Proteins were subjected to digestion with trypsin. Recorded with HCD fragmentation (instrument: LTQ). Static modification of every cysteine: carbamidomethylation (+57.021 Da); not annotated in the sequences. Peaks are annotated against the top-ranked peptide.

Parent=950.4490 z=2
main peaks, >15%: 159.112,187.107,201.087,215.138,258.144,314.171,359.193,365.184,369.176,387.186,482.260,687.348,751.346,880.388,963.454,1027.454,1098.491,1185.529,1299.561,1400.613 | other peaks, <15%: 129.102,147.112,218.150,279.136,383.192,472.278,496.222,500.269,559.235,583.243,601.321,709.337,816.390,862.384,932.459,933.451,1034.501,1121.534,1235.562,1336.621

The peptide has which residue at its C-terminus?
Lysine, K.

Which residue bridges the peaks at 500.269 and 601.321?
Delta = 101.052; match: threonine (T) (residue mass 101.048).

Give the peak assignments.
* 147.112 = y1 +K
* 218.150 = y2 +A
* 365.184 = y3 +M[Oxidation]
* 496.222 = y4 +M
* 751.346 = y7 +PAS
* 880.388 = y8 +E
* 1027.454 = y9 +F
* 1098.491 = y10 +A
* 1185.529 = y11 +S
* 1299.561 = y12 +N
* 1400.613 = y13 +T
* 187.107 = b2 +SV
* 258.144 = b3 +A
* 387.186 = b4 +E
* 500.269 = b5 +I
* 601.321 = b6 +T
* 129.102 = y1-H2O
* 687.348 = y7-CH4SO
* 816.390 = y8-CH4SO
* 862.384 = y8-H2O
* 963.454 = y9-CH4SO
* 1235.562 = y12-CH4SO
* 1336.621 = y13-CH4SO
* 369.176 = b4-H2O
* 482.260 = b5-H2O
* 159.112 = a2
* 359.193 = a4
* 472.278 = a5
* 201.087 = internal-AE
* 215.138 = internal-IT
* 314.171 = internal-AEI

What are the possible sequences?
SVAEITNSAFEPASMM[Oxidation]AK (confidence 90%) or SVAEITNSAFEPASM[Oxidation]MAK (confidence 5%)
The doubt is over which residue is modified.

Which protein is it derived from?
Tubulin alpha-2 chain (TUBA2, B9DGT7), residues 287 to 304; it is shared, with other genes numbering 4.

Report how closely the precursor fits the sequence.
Theory gives m/z 950.4450; the error is then +4.2 ppm.

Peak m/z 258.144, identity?
m/z 258.144: b3, the first 3 residues (SVA), charge 1+.